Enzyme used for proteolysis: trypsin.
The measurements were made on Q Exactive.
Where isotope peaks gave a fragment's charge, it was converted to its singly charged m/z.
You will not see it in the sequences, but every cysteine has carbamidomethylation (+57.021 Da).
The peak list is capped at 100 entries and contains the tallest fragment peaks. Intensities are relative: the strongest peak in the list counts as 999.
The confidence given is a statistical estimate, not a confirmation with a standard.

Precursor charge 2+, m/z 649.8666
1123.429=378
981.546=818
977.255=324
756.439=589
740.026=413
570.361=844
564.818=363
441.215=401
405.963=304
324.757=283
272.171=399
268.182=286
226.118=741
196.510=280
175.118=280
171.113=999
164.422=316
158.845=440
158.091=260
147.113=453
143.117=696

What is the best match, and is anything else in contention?
  AVFPQWPVNLK, probability 99%

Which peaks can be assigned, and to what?
y1 +K = 147.113, y5 = 570.361, y6 +W = 756.439, y8 +PQ = 981.546, y9^2 +F = 564.818, b2 +AV = 171.113, a2 = 143.117, internal PQ = 226.118

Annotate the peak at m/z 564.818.
The peak at m/z 564.818 is assigned to y9^2, which represents the last 9 residues (FPQWPVNLK), charge 2+.

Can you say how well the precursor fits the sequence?
Computed m/z 649.8664, giving +0.3 ppm error.

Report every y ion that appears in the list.
y1, y5, y6, y8 and y9.

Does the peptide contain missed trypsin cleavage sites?
It has none.